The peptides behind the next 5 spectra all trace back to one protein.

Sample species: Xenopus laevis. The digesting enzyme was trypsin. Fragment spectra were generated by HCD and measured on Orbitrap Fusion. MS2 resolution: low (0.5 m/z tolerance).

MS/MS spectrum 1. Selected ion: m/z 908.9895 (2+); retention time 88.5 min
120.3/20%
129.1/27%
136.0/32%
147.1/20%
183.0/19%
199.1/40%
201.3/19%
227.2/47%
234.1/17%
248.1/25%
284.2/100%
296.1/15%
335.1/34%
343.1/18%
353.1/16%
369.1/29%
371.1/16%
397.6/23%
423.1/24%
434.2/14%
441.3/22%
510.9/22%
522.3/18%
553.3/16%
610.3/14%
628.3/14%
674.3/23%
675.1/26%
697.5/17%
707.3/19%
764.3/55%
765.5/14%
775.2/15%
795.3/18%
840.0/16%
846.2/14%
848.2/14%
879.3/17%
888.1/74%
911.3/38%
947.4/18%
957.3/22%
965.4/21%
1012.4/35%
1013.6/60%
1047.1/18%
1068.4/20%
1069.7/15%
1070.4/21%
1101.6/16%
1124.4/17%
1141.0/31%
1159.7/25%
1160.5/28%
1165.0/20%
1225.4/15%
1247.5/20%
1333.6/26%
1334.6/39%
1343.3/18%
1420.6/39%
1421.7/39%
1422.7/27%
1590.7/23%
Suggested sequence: ILGLSSSFTFGSVSVTSK
Probability correct: 99%
Assigned peaks:
b(3): 284.2
y(8): 764.3
b(2): 227.2
a(2): 199.1
y(14) iso1: 1421.7
y(14): 1420.6
y(9): 911.3
y(10): 1012.4
y(3): 335.1
a(4): 369.1
y(1)-H2O: 129.1
y(13): 1333.6
y(11): 1159.7
y(16): 1590.7
y(1): 147.1
y(7): 707.3
y(2): 234.1
b(6)-H2O: 553.3
y(4): 434.2

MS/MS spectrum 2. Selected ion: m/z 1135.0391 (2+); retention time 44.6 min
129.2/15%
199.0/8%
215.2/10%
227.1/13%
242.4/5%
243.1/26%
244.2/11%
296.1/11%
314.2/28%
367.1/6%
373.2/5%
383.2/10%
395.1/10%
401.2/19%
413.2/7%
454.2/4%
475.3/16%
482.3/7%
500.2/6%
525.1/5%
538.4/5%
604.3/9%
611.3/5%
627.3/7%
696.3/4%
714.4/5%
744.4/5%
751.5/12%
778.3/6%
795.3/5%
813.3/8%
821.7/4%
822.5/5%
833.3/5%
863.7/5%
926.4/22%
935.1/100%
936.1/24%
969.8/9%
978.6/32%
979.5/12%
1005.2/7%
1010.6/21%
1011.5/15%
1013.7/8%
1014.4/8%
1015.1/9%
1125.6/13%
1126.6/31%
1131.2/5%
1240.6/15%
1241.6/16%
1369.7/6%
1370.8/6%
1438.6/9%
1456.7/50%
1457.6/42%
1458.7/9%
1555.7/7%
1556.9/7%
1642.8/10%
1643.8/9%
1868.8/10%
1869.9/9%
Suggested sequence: LEASPESVSEDDTGTFESLKK
Probability correct: 99%
Assigned peaks:
y(17)^2: 935.1
y(13): 1456.7
y(13) iso1: 1457.6
y(18)^2: 978.6
b(3): 314.2
b(2): 243.1
y(9): 1010.6
b(4): 401.2
y(4): 475.3
b(12)-H2O: 1241.6
y(1)-H2O: 129.2
y(11): 1240.6
y(10): 1125.6
y(6): 751.5
b(3)-H2O: 296.1
y(17): 1868.8
b(4)-H2O: 383.2
a(2): 215.2
y(15): 1642.8
y(13)-H2O: 1438.6
y(15) iso1: 1643.8
y(5): 604.3
y(17) iso1: 1869.9
y(19)^2: 1014.4
b(8): 813.3
y(14) iso1: 1556.9
y(14): 1555.7
b(6): 627.3
y(19)-H2O^2: 1005.2
y(12): 1369.7
y(14)^2: 778.3
y(12) iso1: 1370.8
b(8)-H2O: 795.3
a(4): 373.2
b(7): 714.4
b(7)-H2O: 696.3

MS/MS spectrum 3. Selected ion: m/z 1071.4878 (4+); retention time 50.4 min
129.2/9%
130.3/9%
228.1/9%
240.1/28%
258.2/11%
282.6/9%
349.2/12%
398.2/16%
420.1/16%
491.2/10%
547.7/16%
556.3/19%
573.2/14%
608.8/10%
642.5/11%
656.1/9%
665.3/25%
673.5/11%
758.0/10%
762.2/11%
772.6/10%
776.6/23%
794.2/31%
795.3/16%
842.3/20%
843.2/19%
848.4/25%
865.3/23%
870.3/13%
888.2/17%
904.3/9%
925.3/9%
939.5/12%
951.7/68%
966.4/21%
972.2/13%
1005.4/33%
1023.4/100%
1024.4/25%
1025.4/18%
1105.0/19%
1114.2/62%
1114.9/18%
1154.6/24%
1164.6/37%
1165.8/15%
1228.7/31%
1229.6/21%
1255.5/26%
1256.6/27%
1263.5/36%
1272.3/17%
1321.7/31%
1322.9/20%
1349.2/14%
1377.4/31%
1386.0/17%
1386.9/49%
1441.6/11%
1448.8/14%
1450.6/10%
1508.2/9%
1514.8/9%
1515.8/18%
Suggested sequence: AQDTKETNLNTPESRTDPDLTQSVEQETMGTAESSAASDK
Probability correct: 99%
Assigned peaks:
y(11): 1023.4
b(17)^2: 951.7
b(20)^2: 1114.2
b(21)^2: 1164.6
b(23)-H2O^2 or b(23)-NH3^2: 1263.5
y(11)-H2O: 1005.4
y(26)^2 or b(25)-H2O^2: 1377.4
b(24)^2: 1321.7
y(8): 794.2
b(22)^2: 1228.7
y(13): 1255.5
b(23)^3 or y(9)-NH3: 848.4
y(11) iso1: 1024.4
y(7): 665.3
y(12): 1154.6
y(9): 865.3
y(10): 966.4
b(20)-H2O^2: 1105.0
b(25)^2: 1386.0
b(8): 888.2
b(23)^2: 1272.3
y(4): 420.1
b(4)-H2O or y(8)^2: 398.2
y(8) iso1: 795.3
b(8)-H2O: 870.3
y(3): 349.2
b(11)^2: 608.8
b(26)^2: 1450.6
y(5): 491.2
b(27)^2: 1514.8

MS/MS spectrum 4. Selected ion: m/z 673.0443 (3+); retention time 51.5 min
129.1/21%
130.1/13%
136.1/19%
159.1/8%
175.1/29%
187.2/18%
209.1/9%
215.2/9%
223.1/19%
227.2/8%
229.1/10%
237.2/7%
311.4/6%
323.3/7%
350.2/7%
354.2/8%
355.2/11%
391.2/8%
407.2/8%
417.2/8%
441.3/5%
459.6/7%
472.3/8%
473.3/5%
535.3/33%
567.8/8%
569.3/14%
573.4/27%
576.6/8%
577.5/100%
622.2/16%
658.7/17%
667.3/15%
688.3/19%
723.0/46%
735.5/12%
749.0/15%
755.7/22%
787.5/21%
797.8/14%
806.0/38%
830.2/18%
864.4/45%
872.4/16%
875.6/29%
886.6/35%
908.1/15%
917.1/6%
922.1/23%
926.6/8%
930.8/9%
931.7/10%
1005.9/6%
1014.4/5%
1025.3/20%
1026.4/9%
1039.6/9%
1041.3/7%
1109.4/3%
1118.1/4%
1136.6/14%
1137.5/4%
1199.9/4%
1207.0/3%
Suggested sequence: SYRTNIEPLRVDTLIAR
Probability correct: 99%
Assigned peaks:
y(10)^2: 577.5
b(12)^2: 723.0
b(7): 864.4
y(14)^2: 806.0
b(15)^2: 886.6
y(1): 175.1
y(5): 573.4
b(16)^2: 922.1
y(13)^2: 755.7
y(7): 787.5
a(2): 223.1
imm Y: 136.1
y(6): 688.3
b(14)^2: 830.2
b(5): 622.2
parent-H2O^3: 667.3
y(10)-NH3: 1136.6
y(2)-NH3: 229.1
y(9)-NH3: 1039.6
b(3): 407.2
y(8)-NH3: 926.6
y(10)-NH3 iso1: 1137.5

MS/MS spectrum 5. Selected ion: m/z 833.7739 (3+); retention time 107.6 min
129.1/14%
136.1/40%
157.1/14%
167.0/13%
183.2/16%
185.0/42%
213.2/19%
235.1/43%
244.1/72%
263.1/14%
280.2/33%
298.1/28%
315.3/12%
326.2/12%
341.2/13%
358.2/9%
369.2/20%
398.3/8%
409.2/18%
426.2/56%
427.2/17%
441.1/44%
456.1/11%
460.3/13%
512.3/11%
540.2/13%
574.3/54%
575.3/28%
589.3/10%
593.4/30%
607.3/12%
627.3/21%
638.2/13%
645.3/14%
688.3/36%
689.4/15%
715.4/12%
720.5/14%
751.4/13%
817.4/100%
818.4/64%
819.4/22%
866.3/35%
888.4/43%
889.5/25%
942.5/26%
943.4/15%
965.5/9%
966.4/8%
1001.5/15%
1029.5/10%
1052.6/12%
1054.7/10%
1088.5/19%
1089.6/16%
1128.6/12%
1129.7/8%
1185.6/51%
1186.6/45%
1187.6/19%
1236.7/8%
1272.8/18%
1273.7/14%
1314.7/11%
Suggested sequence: VYPSLQPDIDVSPSLAPLFTDPK
Probability correct: 99%
Assigned peaks:
y(7): 817.4
y(2): 244.1
y(7) iso1: 818.4
y(11): 1185.6
y(11) iso1: 1186.6
a(2): 235.1
y(8): 888.4
imm Y: 136.1
b(6): 688.3
y(11)^2: 593.4
y(8) iso1: 889.5
y(10): 1088.5
y(7)^2: 409.2
y(12): 1272.8
y(10) iso1: 1089.6
b(6) iso1: 689.4
y(9): 1001.5
y(6): 720.5
b(2): 263.1
y(1)-H2O: 129.1
y(12) iso1: 1273.7
y(3)-H2O: 341.2
y(4): 460.3
y(5): 607.3
b(10) or b(21)^2: 1128.6
b(12): 1314.7
y(5)-H2O: 589.3

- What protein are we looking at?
  Biotin--protein ligase (hlcs.L, A0A1L8HCG6).

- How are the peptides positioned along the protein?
  AQDTKETNLNTPESRTDPDLTQSVEQETMGTAESSAASDK (184-223), ILGLSSSFTFGSVSVTSK (370-387), LEASPESVSEDDTGTFESLKK (463-483), VYPSLQPDIDVSPSLAPLFTDPK (550-572), SYRTNIEPLRVDTLIAR (751-767).

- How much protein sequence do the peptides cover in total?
  14% of the sequence (119 out of 853 residues).